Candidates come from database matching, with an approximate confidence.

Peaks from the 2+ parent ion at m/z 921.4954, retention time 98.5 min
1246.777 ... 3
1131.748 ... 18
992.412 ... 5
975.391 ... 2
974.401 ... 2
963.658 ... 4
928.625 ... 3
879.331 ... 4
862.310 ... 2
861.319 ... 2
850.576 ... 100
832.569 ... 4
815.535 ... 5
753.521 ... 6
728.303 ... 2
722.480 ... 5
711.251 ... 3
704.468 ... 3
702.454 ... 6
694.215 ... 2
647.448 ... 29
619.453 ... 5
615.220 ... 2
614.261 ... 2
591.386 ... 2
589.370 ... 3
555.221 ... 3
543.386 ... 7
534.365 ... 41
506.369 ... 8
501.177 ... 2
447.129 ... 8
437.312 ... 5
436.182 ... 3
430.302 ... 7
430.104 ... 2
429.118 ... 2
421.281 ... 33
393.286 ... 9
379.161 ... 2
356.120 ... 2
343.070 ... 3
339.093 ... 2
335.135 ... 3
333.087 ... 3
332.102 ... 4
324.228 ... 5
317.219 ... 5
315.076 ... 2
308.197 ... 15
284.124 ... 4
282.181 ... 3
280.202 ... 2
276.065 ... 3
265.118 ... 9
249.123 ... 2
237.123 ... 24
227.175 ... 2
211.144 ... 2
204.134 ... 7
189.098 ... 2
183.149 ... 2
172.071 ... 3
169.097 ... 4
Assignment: TYNGC[Carbamidomethyl]DPAIPPIILIGK
Est. probability: 99%
Competing matches: none found
Modifications: carbamidomethylation on C5
Calculated monoisotopic mass: 1840.9757 Da
Matched intensity: 83%
Cleavages seen: 12 of 16
Cleavage: one end was not made by the enzyme
Order not shown by the fragments: T1-Y2, P7-A8, P11-I12, G16-K17
Peak assignments: PA internal at 169.097 | NG internal at 172.071 | IP-CO internal at 183.149 | y2 at 204.134 | IP internal at 211.144 | II internal at 227.175 | a2 at 237.123 | b2 at 265.118 | C[Carbamidomethyl]D internal at 276.065 | PAI internal at 282.181 | DPA internal at 284.124 | IPP internal at 308.197 | y3 at 317.219 | PII internal at 324.228 | NGC[Carbamidomethyl] internal at 332.102 | GC[Carbamidomethyl]D internal at 333.087 | YNG internal at 335.135 | b3 at 379.161 | IPPI internal at 421.281 | y4 at 430.302 | b4 at 436.182 | PIIL internal at 437.312 | NGC[Carbamidomethyl]D internal at 447.129 | PPIIL internal at 534.365 | y5 at 543.386 | PAIPPI internal at 589.370 | PPIILI internal at 647.448 | b6-NH3 at 694.215 | y7 at 753.521 | y8 at 850.576 | b8-H2O at 861.319 | b8-NH3 at 862.310 | b8 at 879.331 | y9 at 963.658 | b9-H2O at 974.401 | b9-NH3 at 975.391 | b9 at 992.412 | y11 at 1131.748 | y12 at 1246.777

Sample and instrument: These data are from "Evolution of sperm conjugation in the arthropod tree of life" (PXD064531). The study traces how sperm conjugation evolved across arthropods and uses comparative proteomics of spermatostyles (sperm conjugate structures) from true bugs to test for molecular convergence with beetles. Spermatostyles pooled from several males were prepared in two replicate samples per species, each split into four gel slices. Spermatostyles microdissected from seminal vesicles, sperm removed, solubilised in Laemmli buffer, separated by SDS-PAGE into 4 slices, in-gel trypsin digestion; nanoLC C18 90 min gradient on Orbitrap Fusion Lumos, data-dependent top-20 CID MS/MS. Sample details: organism: Cuerna striata; material: spermatostyles (pooled from several males); extract: SDS-PAGE gel slice, in-gel tryptic digest; fraction: gel slice 3. The proteins had been digested by trypsin. The experiment used Orbitrap Fusion Lumos as its mass spectrometer.